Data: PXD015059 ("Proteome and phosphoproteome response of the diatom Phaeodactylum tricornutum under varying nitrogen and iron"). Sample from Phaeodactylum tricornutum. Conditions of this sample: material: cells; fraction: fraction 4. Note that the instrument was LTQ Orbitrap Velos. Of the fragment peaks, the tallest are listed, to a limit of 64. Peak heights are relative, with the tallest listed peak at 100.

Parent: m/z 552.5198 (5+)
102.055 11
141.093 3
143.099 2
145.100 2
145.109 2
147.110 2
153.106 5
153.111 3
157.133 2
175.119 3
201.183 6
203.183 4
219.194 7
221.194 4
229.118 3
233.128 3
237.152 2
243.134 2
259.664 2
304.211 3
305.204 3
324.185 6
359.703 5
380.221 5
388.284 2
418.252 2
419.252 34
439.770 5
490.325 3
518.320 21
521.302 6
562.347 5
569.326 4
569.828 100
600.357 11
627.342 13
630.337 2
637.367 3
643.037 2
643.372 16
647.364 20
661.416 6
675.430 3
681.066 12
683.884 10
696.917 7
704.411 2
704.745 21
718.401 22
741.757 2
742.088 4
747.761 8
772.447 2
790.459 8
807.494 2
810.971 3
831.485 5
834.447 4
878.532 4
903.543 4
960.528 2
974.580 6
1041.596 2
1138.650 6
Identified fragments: y1 (175.119); y2++ (304.211); y4 (807.494); y5 (878.532); y5++ (439.770); y6 (1041.596); y6++ (521.302); y7 (1138.650); y7++ (569.828); y7+++ (380.221); y8++ (627.342); y9++ (683.884); y10+++ (600.357); y11+++ (643.372); y12+++ (681.066); y13+++ (704.745); y14+++ (747.761); b1 (419.252); b2 (518.320); b3 (647.364); b4 (718.401); b5 (831.485); b6 (960.528); b7++ (696.917); b9++ (810.971); b3-NH3 (630.337); a2 (490.325); internal-VE (229.118); internal-LE (243.134); internal-EK[iTRAQ8plex] (562.347); internal-K[iTRAQ8plex]LD (661.416); internal-LEK[iTRAQ8plex] (675.430); internal-EK[iTRAQ8plex]LD (790.459); immonium E (102.055)
Candidates, best first:
* [iTRAQ8plex]-NVEALEK[iTRAQ8plex]LDPYAAEK[iTRAQ8plex]R	near certain
Theoretical neutral mass: 2757.5793 Da | Error: -6.0 ppm | Explained intensity: 79% | Neutral mass: 2757.563 Da